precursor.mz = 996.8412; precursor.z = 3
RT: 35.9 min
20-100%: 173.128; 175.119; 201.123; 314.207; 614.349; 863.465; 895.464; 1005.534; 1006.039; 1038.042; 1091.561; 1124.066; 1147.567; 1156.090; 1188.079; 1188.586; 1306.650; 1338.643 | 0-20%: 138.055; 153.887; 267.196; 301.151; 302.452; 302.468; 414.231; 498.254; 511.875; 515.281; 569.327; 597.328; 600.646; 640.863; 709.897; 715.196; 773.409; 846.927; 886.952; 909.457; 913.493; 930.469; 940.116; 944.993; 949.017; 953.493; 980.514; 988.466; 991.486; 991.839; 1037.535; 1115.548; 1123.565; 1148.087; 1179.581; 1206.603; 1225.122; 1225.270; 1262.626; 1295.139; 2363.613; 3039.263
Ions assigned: 175.119: y1+; 640.863: y11++; 773.409: y13++; 846.927: y14++; 895.464: y15++; 944.993: y16++; 980.514: y17++; 1037.535: y18++; 1123.565: y20++; 1188.079: y21++; 201.123: b2+; 314.207: b3+; 515.281: b5+; 614.349: b6+; 863.465: y15-CH4SO++; 886.952: y15-NH3++; 1005.534: y18-CH4SO++; 1091.561: y20-CH4SO++; 1156.090: y21-CH4SO++; 1179.581: y21-NH3++; 498.254: b5-NH3+; 597.328: b6-NH3+; 173.128: a2+; 301.151: internal-SNV; 414.231: internal-LSNV; 1006.039: y18-CH4SO++ M+1; 1124.066: y20++ M+1; 1188.586: y21++ M+1
Ranked matches:
1) SLLSNVEGDNAVPM[+15.9949]QHNNRPTQPLKGR | 0.99
Calculated mass: 2987.4996 Da | Error: +0.7 ppm | Matched intensity: 63% | Bonds covered: 13 of 26 | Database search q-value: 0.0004 | Protein: Carbonic anhydrase 1 (CA1, P00915) | Residues: 229-255 | Organism: Homo sapiens | Measured neutral mass: 2987.502 Da

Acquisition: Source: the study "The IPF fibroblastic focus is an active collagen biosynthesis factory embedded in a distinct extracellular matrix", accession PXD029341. Sampled organism(s): Homo sapiens. Protein cleavage by trypsin. Peptides were fragmented with HCD and the spectra were recorded on Q Exactive HF.